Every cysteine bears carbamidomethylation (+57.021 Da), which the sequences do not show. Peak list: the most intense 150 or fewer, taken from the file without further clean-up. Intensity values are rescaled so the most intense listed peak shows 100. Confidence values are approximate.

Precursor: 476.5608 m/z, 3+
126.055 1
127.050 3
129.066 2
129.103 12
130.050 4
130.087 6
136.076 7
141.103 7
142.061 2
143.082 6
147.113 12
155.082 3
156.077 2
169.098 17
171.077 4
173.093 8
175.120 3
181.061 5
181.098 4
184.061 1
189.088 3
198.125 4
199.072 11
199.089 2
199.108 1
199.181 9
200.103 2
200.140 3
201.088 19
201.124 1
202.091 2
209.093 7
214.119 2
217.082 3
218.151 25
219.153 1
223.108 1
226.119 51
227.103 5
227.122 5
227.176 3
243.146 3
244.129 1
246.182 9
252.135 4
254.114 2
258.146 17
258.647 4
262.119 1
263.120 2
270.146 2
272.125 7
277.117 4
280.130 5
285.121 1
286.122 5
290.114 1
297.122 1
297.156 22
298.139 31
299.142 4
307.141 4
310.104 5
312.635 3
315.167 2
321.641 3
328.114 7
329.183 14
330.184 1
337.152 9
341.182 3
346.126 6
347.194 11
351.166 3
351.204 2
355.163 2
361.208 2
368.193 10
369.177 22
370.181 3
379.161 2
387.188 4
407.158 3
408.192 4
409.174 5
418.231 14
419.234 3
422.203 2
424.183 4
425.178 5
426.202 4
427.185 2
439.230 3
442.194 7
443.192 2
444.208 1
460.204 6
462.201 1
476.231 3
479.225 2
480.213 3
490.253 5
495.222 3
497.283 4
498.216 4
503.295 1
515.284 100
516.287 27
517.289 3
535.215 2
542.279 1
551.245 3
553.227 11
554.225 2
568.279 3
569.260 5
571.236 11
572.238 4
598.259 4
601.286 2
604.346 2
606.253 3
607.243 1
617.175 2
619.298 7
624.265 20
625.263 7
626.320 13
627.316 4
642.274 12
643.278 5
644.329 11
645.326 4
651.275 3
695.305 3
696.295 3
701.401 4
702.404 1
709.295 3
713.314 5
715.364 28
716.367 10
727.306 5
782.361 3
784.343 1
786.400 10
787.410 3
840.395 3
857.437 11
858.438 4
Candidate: ESEPQAAAEPAEAK [99%]
Modified residues: none | Molecular formula: C59H94N16O25 | Calculated monoisotopic mass: 1426.6576 Da | Precursor error: +2.1 ppm | Intensity explained: 75% | Bonds covered: 11 of 13 | Protein's organism: Homo sapiens
Marked peaks: y1 at 147.113; y2 at 218.151; y3 at 347.194; y4 at 418.231; y5 at 515.284; y5 2+ at 258.146; y6 at 644.329; y7 at 715.364; y8 at 786.400; y9 at 857.437; b2 at 217.082; b3 at 346.126; b5 at 571.236; b6 at 642.274; b7 at 713.314; b8 at 784.343; y1-H2O at 129.103; y1-NH3 at 130.087; y2-H2O at 200.140; y2-NH3 at 201.124; y3-H2O at 329.183; y6-H2O at 626.320; b2-H2O at 199.072; b3-H2O at 328.114; b5-H2O at 553.227; b6-H2O at 624.265; b7-H2O at 695.305; a2 at 189.088; PA-CO internal at 141.103; AA internal at 143.082; PA internal at 169.098; AE-CO internal at 173.093; PQ-CO internal at 198.125; EP-CO internal at 199.108; QA internal at 200.103; AE internal at 201.088; EP-H2O internal at 209.093; AAA internal at 214.119; PQ internal at 226.119; EP internal at 227.103; AAE-H2O internal at 254.114; AAE internal at 272.125; AEP-H2O internal at 280.130; PQA internal at 297.156; AEP internal at 298.139; EPQ-H2O internal at 337.152; EPQ internal at 355.163; PQAA internal at 368.193; AAEP internal at 369.177; EPQA internal at 426.202; EPAE internal at 427.185; PQAAA internal at 439.230; SEPQ internal at 442.194; PQAAAE internal at 568.279; AE internal 13C at 202.091; y2 13C at 219.153; PQ internal 13C at 227.122; y5 2+ 13C at 258.647; AEP internal 13C at 299.142; y3-H2O 13C at 330.184; AAEP internal 13C at 370.181; y4 13C at 419.234; y5 13C at 516.287; y5 13C2 at 517.289; b5-H2O 13C at 554.225; b5 13C at 572.238; b6-H2O 13C at 625.263; b6 13C at 643.278; y7 13C at 716.367; y8 13C at 787.410; y9 13C at 858.438

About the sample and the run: Sample from Homo sapiens. The sample: material: lens fiber cells; extract: urea-insoluble fraction. The protease here was trypsin. MS/MS on Q Exactive, fragmentation by HCD.